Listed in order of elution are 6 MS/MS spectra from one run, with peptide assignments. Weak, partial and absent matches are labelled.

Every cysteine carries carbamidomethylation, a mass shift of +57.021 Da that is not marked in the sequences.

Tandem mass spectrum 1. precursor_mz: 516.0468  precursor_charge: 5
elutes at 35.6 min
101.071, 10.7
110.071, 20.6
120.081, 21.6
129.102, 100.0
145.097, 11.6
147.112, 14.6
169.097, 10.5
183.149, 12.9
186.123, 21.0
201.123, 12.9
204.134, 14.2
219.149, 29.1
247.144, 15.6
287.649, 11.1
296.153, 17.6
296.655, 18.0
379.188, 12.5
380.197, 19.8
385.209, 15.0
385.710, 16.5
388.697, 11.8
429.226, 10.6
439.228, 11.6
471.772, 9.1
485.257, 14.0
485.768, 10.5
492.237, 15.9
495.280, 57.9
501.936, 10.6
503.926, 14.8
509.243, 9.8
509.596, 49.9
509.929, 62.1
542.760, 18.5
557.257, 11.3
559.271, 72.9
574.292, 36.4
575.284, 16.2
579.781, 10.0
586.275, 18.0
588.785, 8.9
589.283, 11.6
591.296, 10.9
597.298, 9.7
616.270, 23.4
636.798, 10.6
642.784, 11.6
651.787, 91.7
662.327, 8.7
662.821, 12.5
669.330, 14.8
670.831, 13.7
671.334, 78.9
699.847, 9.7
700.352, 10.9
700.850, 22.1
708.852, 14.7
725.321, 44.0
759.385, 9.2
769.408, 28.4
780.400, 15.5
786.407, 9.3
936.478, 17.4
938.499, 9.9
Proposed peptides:
#1 DIKREEFNGSQTSTGNTHPSNTR 90%
PTMs: none; Calculated monoisotopic mass: 2575.2011 Da; Precursor mass error: -1.4 ppm; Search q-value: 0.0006
Ions assigned:
101.071, 10.7 "immonium Q"
110.071, 20.6 "immonium H"
120.081, 21.6 "immonium F"
129.102, 100.0 "unassigned"
145.097, 11.6 "unassigned"
147.112, 14.6 "unassigned"
169.097, 10.5 "unassigned"
183.149, 12.9 "unassigned"
186.123, 21.0 "unassigned"
201.123, 12.9 "a2+"
204.134, 14.2 "unassigned"
219.149, 29.1 "unassigned"
247.144, 15.6 "unassigned"
287.649, 11.1 "y5++"
296.153, 17.6 "unassigned"
296.655, 18.0 "unassigned"
379.188, 12.5 "unassigned"
380.197, 19.8 "unassigned"
385.209, 15.0 "unassigned"
385.710, 16.5 "unassigned"
388.697, 11.8 "unassigned"
429.226, 10.6 "unassigned"
439.228, 11.6 "unassigned"
471.772, 9.1 "unassigned"
485.257, 14.0 "unassigned"
485.768, 10.5 "unassigned"
492.237, 15.9 "y9++"
495.280, 57.9 "unassigned"
501.936, 10.6 "unassigned"
503.926, 14.8 "unassigned"
509.243, 9.8 "unassigned"
509.596, 49.9 "unassigned"
509.929, 62.1 "unassigned"
542.760, 18.5 "y10++"
557.257, 11.3 "unassigned"
559.271, 72.9 "unassigned"
574.292, 36.4 "y5+"
575.284, 16.2 "unassigned"
579.781, 10.0 "b10-H2O++"
586.275, 18.0 "y11++"
588.785, 8.9 "b10++"
589.283, 11.6 "b10++ iso1"
591.296, 10.9 "unassigned"
597.298, 9.7 "unassigned"
616.270, 23.4 "unassigned"
636.798, 10.6 "y12++"
642.784, 11.6 "unassigned"
651.787, 91.7 "unassigned"
662.327, 8.7 "unassigned"
662.821, 12.5 "unassigned"
669.330, 14.8 "unassigned"
670.831, 13.7 "unassigned"
671.334, 78.9 "unassigned"
699.847, 9.7 "unassigned"
700.352, 10.9 "unassigned"
700.850, 22.1 "unassigned"
708.852, 14.7 "unassigned"
725.321, 44.0 "unassigned"
759.385, 9.2 "unassigned"
769.408, 28.4 "unassigned"
780.400, 15.5 "unassigned"
786.407, 9.3 "unassigned"
936.478, 17.4 "unassigned"
938.499, 9.9 "unassigned"

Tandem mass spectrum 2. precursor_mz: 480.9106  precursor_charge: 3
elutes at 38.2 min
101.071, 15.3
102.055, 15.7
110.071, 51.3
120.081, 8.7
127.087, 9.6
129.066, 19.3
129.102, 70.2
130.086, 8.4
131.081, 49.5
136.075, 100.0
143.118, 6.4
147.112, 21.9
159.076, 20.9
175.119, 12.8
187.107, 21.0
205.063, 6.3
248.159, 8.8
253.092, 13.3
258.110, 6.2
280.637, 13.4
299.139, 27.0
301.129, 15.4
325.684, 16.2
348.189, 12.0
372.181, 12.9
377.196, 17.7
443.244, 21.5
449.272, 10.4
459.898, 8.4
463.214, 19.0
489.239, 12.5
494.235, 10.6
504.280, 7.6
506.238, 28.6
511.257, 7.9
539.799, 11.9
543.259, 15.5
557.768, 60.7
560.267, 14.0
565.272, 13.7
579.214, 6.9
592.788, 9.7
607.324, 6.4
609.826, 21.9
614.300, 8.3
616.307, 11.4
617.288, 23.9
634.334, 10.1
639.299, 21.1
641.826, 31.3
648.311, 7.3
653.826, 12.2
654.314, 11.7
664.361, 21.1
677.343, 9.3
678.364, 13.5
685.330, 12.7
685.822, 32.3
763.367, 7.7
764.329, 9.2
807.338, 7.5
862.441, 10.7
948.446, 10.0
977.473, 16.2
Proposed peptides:
#1 SAGM(+15.99)AGGKQEFLTK 90%
PTMs: oxidation on M4; Calculated monoisotopic mass: 1439.7079 Da; Precursor mass error: +1.5 ppm; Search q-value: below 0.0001; From protein: Outer membrane protein beta-barrel domain-containing protein (DWX27_12900, A0A3E4KWF8)
Ions assigned:
101.071, 15.3 "immonium Q"
102.055, 15.7 "immonium E"
110.071, 51.3 "unassigned"
120.081, 8.7 "immonium F"
127.087, 9.6 "unassigned"
129.066, 19.3 "unassigned"
129.102, 70.2 "y1-H2O+"
130.086, 8.4 "y1-NH3+"
131.081, 49.5 "a2+"
136.075, 100.0 "unassigned"
143.118, 6.4 "unassigned"
147.112, 21.9 "y1+"
159.076, 20.9 "b2+"
175.119, 12.8 "unassigned"
187.107, 21.0 "unassigned"
205.063, 6.3 "unassigned"
248.159, 8.8 "y2+"
253.092, 13.3 "unassigned"
258.110, 6.2 "unassigned"
280.637, 13.4 "unassigned"
299.139, 27.0 "unassigned"
301.129, 15.4 "unassigned"
325.684, 16.2 "unassigned"
348.189, 12.0 "unassigned"
372.181, 12.9 "unassigned"
377.196, 17.7 "unassigned"
443.244, 21.5 "unassigned"
449.272, 10.4 "unassigned"
459.898, 8.4 "unassigned"
463.214, 19.0 "unassigned"
489.239, 12.5 "unassigned"
494.235, 10.6 "unassigned"
504.280, 7.6 "y9++"
506.238, 28.6 "unassigned"
511.257, 7.9 "unassigned"
539.799, 11.9 "y10++"
543.259, 15.5 "unassigned"
557.768, 60.7 "unassigned"
560.267, 14.0 "unassigned"
565.272, 13.7 "unassigned"
579.214, 6.9 "unassigned"
592.788, 9.7 "unassigned"
607.324, 6.4 "unassigned"
609.826, 21.9 "y12-CH4SO++"
614.300, 8.3 "unassigned"
616.307, 11.4 "unassigned"
617.288, 23.9 "unassigned"
634.334, 10.1 "unassigned"
639.299, 21.1 "b13-NH3++"
641.826, 31.3 "y12++"
648.311, 7.3 "unassigned"
653.826, 12.2 "unassigned"
654.314, 11.7 "unassigned"
664.361, 21.1 "unassigned"
677.343, 9.3 "y13++"
678.364, 13.5 "unassigned"
685.330, 12.7 "unassigned"
685.822, 32.3 "unassigned"
763.367, 7.7 "unassigned"
764.329, 9.2 "unassigned"
807.338, 7.5 "unassigned"
862.441, 10.7 "unassigned"
948.446, 10.0 "unassigned"
977.473, 16.2 "unassigned"
Likely interfering peptide: YYHDVEKEAMR, charge 3, m/z 480.89; its peaks: 175.119 [y1+], 377.196 [y3+], 506.238 [y4+], 634.334 [y5+], 862.441 [y7+], 977.473 [y8+]

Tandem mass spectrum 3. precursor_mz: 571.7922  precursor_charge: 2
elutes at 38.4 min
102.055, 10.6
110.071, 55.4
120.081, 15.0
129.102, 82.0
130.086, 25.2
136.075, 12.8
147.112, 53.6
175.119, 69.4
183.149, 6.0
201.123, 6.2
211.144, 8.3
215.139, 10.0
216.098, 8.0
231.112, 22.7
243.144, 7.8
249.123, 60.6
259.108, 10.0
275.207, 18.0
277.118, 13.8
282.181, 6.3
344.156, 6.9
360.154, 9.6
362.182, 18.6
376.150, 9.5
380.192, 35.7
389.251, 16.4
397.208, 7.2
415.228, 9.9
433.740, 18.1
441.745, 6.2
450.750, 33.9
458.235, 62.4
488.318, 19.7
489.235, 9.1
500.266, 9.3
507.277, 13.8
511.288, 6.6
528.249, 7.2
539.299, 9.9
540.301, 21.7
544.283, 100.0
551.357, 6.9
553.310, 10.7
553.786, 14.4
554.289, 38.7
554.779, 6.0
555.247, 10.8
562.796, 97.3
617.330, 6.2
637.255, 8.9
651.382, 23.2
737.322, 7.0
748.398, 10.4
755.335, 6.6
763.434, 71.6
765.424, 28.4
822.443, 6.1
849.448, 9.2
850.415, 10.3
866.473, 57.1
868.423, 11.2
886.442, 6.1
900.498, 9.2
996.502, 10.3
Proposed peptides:
#1 EFTNYVNKK 99%
PTMs: none; Calculated monoisotopic mass: 1141.5768 Da; Precursor mass error: -6.1 ppm; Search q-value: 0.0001
Ions assigned:
102.055, 10.6 "a1+"
110.071, 55.4 "unassigned"
120.081, 15.0 "immonium F"
129.102, 82.0 "y1-H2O+"
130.086, 25.2 "y1-NH3+"
136.075, 12.8 "immonium Y"
147.112, 53.6 "y1+"
175.119, 69.4 "unassigned"
183.149, 6.0 "unassigned"
201.123, 6.2 "unassigned"
211.144, 8.3 "unassigned"
215.139, 10.0 "unassigned"
216.098, 8.0 "unassigned"
231.112, 22.7 "unassigned"
243.144, 7.8 "unassigned"
249.123, 60.6 "a2+"
259.108, 10.0 "b2-H2O+"
275.207, 18.0 "y2+"
277.118, 13.8 "b2+"
282.181, 6.3 "unassigned"
344.156, 6.9 "unassigned"
360.154, 9.6 "b3-H2O+"
362.182, 18.6 "unassigned"
376.150, 9.5 "unassigned"
380.192, 35.7 "unassigned"
389.251, 16.4 "y3+"
397.208, 7.2 "unassigned"
415.228, 9.9 "unassigned"
433.740, 18.1 "y7++"
441.745, 6.2 "unassigned"
450.750, 33.9 "unassigned"
458.235, 62.4 "unassigned"
488.318, 19.7 "y4+"
489.235, 9.1 "unassigned"
500.266, 9.3 "unassigned"
507.277, 13.8 "y8++"
511.288, 6.6 "unassigned"
528.249, 7.2 "unassigned"
539.299, 9.9 "unassigned"
540.301, 21.7 "unassigned"
544.283, 100.0 "unassigned"
551.357, 6.9 "unassigned"
553.310, 10.7 "unassigned"
553.786, 14.4 "unassigned"
554.289, 38.7 "unassigned"
554.779, 6.0 "unassigned"
555.247, 10.8 "unassigned"
562.796, 97.3 "unassigned"
617.330, 6.2 "unassigned"
637.255, 8.9 "b5-H2O+"
651.382, 23.2 "y5+"
737.322, 7.0 "unassigned"
748.398, 10.4 "y6-NH3+"
755.335, 6.6 "unassigned"
763.434, 71.6 "unassigned"
765.424, 28.4 "y6+"
822.443, 6.1 "unassigned"
849.448, 9.2 "y7-NH3+"
850.415, 10.3 "unassigned"
866.473, 57.1 "y7+"
868.423, 11.2 "unassigned"
886.442, 6.1 "unassigned"
900.498, 9.2 "unassigned"
996.502, 10.3 "unassigned"
Likely interfering peptide: ELHPDYLKK, charge 2, m/z 571.81; its peaks: 380.192 [b3+], 551.357 [y4+], 755.335 [b6+], 763.434 [y6+], 868.423 [b7+], 900.498 [y7+]

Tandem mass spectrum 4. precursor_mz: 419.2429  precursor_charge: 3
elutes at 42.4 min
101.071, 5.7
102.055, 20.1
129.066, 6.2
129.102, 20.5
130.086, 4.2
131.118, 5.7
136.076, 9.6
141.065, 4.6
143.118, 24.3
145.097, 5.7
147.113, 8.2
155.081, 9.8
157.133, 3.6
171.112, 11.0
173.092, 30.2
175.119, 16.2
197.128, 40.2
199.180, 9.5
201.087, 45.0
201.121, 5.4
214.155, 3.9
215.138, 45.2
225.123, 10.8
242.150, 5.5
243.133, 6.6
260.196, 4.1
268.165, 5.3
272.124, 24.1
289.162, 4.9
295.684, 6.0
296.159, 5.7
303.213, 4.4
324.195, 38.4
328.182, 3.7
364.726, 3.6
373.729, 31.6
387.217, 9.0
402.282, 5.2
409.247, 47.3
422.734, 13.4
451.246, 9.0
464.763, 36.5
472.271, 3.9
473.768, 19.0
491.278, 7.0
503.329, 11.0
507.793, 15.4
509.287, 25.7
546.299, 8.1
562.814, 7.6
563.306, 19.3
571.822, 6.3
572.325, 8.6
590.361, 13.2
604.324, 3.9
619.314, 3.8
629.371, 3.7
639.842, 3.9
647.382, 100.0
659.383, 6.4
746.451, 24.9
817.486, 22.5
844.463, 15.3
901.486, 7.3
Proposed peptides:
#1 IQINQLKENR 90%
PTMs: none; Calculated monoisotopic mass: 1254.7044 Da; Precursor mass error: +1.9 ppm; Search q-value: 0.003
Ions assigned:
101.071, 5.7 "immonium Q"
102.055, 20.1 "immonium E"
129.066, 6.2 "unassigned"
129.102, 20.5 "unassigned"
130.086, 4.2 "unassigned"
131.118, 5.7 "unassigned"
136.076, 9.6 "unassigned"
141.065, 4.6 "unassigned"
143.118, 24.3 "unassigned"
145.097, 5.7 "unassigned"
147.113, 8.2 "unassigned"
155.081, 9.8 "unassigned"
157.133, 3.6 "unassigned"
171.112, 11.0 "unassigned"
173.092, 30.2 "unassigned"
175.119, 16.2 "y1+"
197.128, 40.2 "unassigned"
199.180, 9.5 "unassigned"
201.087, 45.0 "unassigned"
201.121, 5.4 "unassigned"
214.155, 3.9 "a2+"
215.138, 45.2 "unassigned"
225.123, 10.8 "b2-NH3+"
242.150, 5.5 "b2+"
243.133, 6.6 "unassigned"
260.196, 4.1 "unassigned"
268.165, 5.3 "unassigned"
272.124, 24.1 "unassigned"
289.162, 4.9 "y2+"
295.684, 6.0 "unassigned"
296.159, 5.7 "unassigned"
303.213, 4.4 "unassigned"
324.195, 38.4 "unassigned"
328.182, 3.7 "unassigned"
364.726, 3.6 "unassigned"
373.729, 31.6 "unassigned"
387.217, 9.0 "unassigned"
402.282, 5.2 "unassigned"
409.247, 47.3 "unassigned"
422.734, 13.4 "unassigned"
451.246, 9.0 "y7++"
464.763, 36.5 "unassigned"
472.271, 3.9 "unassigned"
473.768, 19.0 "unassigned"
491.278, 7.0 "unassigned"
503.329, 11.0 "unassigned"
507.793, 15.4 "y8++"
509.287, 25.7 "unassigned"
546.299, 8.1 "y4+"
562.814, 7.6 "y9-H2O++"
563.306, 19.3 "y9-NH3++"
571.822, 6.3 "y9++"
572.325, 8.6 "y9++ iso1"
590.361, 13.2 "unassigned"
604.324, 3.9 "unassigned"
619.314, 3.8 "unassigned"
629.371, 3.7 "unassigned"
639.842, 3.9 "unassigned"
647.382, 100.0 "unassigned"
659.383, 6.4 "y5+"
746.451, 24.9 "unassigned"
817.486, 22.5 "unassigned"
844.463, 15.3 "unassigned"
901.486, 7.3 "y7+"

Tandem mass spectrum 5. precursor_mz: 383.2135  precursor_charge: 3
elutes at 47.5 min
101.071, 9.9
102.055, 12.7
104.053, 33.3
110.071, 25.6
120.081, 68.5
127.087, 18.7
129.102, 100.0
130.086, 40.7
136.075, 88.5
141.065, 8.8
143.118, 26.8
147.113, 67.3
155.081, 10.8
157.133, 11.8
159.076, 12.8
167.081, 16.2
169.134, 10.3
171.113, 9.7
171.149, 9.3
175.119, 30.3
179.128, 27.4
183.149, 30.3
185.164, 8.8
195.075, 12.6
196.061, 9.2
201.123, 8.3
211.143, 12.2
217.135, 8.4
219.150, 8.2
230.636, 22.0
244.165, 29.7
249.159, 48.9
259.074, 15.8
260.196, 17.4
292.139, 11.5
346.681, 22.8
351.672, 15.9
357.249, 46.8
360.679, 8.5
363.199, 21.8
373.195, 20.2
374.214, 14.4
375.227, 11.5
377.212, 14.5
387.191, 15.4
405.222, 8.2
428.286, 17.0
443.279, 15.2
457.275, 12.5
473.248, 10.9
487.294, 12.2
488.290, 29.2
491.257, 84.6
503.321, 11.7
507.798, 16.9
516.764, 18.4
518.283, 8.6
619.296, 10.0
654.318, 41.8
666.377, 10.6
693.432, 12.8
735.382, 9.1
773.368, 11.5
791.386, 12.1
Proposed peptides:
#1 VNELYTAIPK 65%
Ions assigned:
101.071, 9.9 "unassigned"
102.055, 12.7 "immonium E"
104.053, 33.3 "unassigned"
110.071, 25.6 "unassigned"
120.081, 68.5 "unassigned"
127.087, 18.7 "unassigned"
129.102, 100.0 "y1-H2O+"
130.086, 40.7 "y1-NH3+"
136.075, 88.5 "immonium Y"
141.065, 8.8 "unassigned"
143.118, 26.8 "unassigned"
147.113, 67.3 "y1+"
155.081, 10.8 "unassigned"
157.133, 11.8 "unassigned"
159.076, 12.8 "unassigned"
167.081, 16.2 "unassigned"
169.134, 10.3 "unassigned"
171.113, 9.7 "unassigned"
171.149, 9.3 "unassigned"
175.119, 30.3 "unassigned"
179.128, 27.4 "y3++"
183.149, 30.3 "unassigned"
185.164, 8.8 "unassigned"
195.075, 12.6 "unassigned"
196.061, 9.2 "unassigned"
201.123, 8.3 "unassigned"
211.143, 12.2 "unassigned"
217.135, 8.4 "unassigned"
219.150, 8.2 "unassigned"
230.636, 22.0 "unassigned"
244.165, 29.7 "y2+"
249.159, 48.9 "unassigned"
259.074, 15.8 "unassigned"
260.196, 17.4 "unassigned"
292.139, 11.5 "unassigned"
346.681, 22.8 "unassigned"
351.672, 15.9 "unassigned"
357.249, 46.8 "y3+"
360.679, 8.5 "unassigned"
363.199, 21.8 "unassigned"
373.195, 20.2 "unassigned"
374.214, 14.4 "unassigned"
375.227, 11.5 "unassigned"
377.212, 14.5 "prec-H2O+++"
387.191, 15.4 "unassigned"
405.222, 8.2 "unassigned"
428.286, 17.0 "y4+"
443.279, 15.2 "unassigned"
457.275, 12.5 "unassigned"
473.248, 10.9 "unassigned"
487.294, 12.2 "unassigned"
488.290, 29.2 "unassigned"
491.257, 84.6 "unassigned"
503.321, 11.7 "unassigned"
507.798, 16.9 "unassigned"
516.764, 18.4 "unassigned"
518.283, 8.6 "unassigned"
619.296, 10.0 "unassigned"
654.318, 41.8 "unassigned"
666.377, 10.6 "unassigned"
693.432, 12.8 "unassigned"
735.382, 9.1 "unassigned"
773.368, 11.5 "unassigned"
791.386, 12.1 "b7+"

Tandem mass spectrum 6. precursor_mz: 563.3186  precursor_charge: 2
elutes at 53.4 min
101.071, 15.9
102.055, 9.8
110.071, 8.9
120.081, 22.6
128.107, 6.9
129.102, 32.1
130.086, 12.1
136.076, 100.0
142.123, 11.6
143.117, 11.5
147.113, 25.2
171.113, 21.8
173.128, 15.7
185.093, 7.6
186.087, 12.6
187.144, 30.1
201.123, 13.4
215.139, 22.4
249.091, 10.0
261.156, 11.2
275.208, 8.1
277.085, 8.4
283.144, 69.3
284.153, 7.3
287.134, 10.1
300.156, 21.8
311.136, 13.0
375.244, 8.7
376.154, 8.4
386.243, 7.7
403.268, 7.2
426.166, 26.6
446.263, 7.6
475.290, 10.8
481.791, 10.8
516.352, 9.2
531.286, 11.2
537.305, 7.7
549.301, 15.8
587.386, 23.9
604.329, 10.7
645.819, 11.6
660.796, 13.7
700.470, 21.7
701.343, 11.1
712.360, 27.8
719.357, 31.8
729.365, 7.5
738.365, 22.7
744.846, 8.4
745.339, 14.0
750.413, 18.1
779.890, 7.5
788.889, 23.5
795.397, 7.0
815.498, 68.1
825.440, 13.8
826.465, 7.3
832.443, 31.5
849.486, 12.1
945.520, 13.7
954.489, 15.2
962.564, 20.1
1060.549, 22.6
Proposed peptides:
#1 YFDIAIQKK 99%
PTMs: none; Calculated monoisotopic mass: 1124.6230 Da; Precursor mass error: -0.3 ppm; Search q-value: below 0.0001
Ions assigned:
101.071, 15.9 "immonium Q"
102.055, 9.8 "unassigned"
110.071, 8.9 "unassigned"
120.081, 22.6 "immonium F"
128.107, 6.9 "unassigned"
129.102, 32.1 "y1-H2O+"
130.086, 12.1 "y1-NH3+"
136.076, 100.0 "immonium Y"
142.123, 11.6 "unassigned"
143.117, 11.5 "unassigned"
147.113, 25.2 "y1+"
171.113, 21.8 "unassigned"
173.128, 15.7 "unassigned"
185.093, 7.6 "unassigned"
186.087, 12.6 "unassigned"
187.144, 30.1 "unassigned"
201.123, 13.4 "unassigned"
215.139, 22.4 "unassigned"
249.091, 10.0 "unassigned"
261.156, 11.2 "unassigned"
275.208, 8.1 "y2+"
277.085, 8.4 "unassigned"
283.144, 69.3 "a2+"
284.153, 7.3 "unassigned"
287.134, 10.1 "unassigned"
300.156, 21.8 "internal DIA"
311.136, 13.0 "b2+"
375.244, 8.7 "unassigned"
376.154, 8.4 "unassigned"
386.243, 7.7 "y3-NH3+"
403.268, 7.2 "y3+"
426.166, 26.6 "b3+"
446.263, 7.6 "unassigned"
475.290, 10.8 "unassigned"
481.791, 10.8 "y8++"
516.352, 9.2 "y4+"
531.286, 11.2 "unassigned"
537.305, 7.7 "unassigned"
549.301, 15.8 "unassigned"
587.386, 23.9 "y5+"
604.329, 10.7 "unassigned"
645.819, 11.6 "unassigned"
660.796, 13.7 "unassigned"
700.470, 21.7 "y6+"
701.343, 11.1 "unassigned"
712.360, 27.8 "unassigned"
719.357, 31.8 "unassigned"
729.365, 7.5 "unassigned"
738.365, 22.7 "unassigned"
744.846, 8.4 "unassigned"
745.339, 14.0 "unassigned"
750.413, 18.1 "unassigned"
779.890, 7.5 "unassigned"
788.889, 23.5 "unassigned"
795.397, 7.0 "unassigned"
815.498, 68.1 "y7+"
825.440, 13.8 "unassigned"
826.465, 7.3 "unassigned"
832.443, 31.5 "unassigned"
849.486, 12.1 "unassigned"
945.520, 13.7 "unassigned"
954.489, 15.2 "unassigned"
962.564, 20.1 "y8+"
1060.549, 22.6 "unassigned"
Likely interfering peptide: ITGQTEDLLDEAKEK, charge 3, m/z 563.95; its peaks: 215.139 [b2+], 475.290 [y4+], 604.329 [y5+], 719.357 [y6+], 745.339 [b7+], 832.443 [y7+], 945.520 [y8+], 1060.549 [y9+]

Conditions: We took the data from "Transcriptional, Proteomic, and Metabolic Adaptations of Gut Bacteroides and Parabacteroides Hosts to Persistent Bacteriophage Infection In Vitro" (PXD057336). Digestion: trypsin. The measurements used Orbitrap Exploris 480 as the mass spectrometer and HCD for fragmentation.